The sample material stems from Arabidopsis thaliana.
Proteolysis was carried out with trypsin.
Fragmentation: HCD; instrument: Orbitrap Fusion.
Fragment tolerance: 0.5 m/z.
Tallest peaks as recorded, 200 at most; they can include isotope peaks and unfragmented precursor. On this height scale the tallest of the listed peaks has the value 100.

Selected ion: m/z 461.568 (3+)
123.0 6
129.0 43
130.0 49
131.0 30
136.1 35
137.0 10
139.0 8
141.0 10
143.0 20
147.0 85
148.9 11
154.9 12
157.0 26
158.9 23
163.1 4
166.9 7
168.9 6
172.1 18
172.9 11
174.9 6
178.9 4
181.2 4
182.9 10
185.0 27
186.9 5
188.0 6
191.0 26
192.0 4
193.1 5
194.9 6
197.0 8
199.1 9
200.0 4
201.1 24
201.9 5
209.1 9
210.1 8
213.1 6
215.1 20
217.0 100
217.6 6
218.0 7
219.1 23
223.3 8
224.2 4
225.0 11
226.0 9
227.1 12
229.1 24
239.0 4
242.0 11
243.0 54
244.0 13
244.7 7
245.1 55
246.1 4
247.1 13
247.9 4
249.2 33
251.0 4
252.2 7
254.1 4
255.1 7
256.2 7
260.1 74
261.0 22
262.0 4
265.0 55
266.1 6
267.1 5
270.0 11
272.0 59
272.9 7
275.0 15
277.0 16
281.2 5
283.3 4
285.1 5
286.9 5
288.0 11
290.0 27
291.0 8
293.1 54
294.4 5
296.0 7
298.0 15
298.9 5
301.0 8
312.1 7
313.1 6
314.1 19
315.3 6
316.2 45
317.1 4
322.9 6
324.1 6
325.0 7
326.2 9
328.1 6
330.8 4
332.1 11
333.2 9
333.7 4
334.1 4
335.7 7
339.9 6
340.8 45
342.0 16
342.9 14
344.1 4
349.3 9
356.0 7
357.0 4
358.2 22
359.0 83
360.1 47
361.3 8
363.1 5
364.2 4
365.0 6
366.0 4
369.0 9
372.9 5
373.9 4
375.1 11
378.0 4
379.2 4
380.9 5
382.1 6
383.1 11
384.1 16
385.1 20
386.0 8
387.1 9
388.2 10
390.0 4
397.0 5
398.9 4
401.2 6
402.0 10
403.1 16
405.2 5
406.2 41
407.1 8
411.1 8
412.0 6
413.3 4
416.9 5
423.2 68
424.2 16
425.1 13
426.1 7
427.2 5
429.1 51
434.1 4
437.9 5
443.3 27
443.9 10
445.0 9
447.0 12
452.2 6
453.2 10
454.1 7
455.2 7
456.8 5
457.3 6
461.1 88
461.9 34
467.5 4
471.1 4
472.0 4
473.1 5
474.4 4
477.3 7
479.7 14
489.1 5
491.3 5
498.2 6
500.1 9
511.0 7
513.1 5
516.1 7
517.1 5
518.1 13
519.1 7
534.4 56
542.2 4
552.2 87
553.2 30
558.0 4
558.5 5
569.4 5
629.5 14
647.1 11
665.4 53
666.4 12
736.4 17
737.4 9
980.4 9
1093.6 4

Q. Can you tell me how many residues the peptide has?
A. Length: 12 residues.

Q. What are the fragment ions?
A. 147.0 y1 +K | 260.1 y2 +L | 423.2 y3 +Y | 552.2 y4 +E | 665.4 y5 +I | 736.4 y6 +A | 980.4 y8 +DE | 158.9 b2 +AS | 290.0 b3 +M | 403.1 b4 +L | 518.1 b5 +D | 129.0 y1-18 | 141.0 b2-18 | 272.0 b3-18 | 385.1 b4-18 | 500.1 b5-18 | 375.1 a4 | 136.1 immonium Y | 424.2 y3 13C | 553.2 y4 13C | 666.4 y5 13C | 737.4 y6 13C

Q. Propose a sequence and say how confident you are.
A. ASMLDEAIEYLK
Certainty: almost certain

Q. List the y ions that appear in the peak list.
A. y1, y2, y3, y4, y5, y6 and y8.

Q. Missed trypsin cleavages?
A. No.

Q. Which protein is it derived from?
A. Transcription factor ALC (ALC, Q9FHA2), residues 129 to 140 (other genes whose proteins hold it: 9).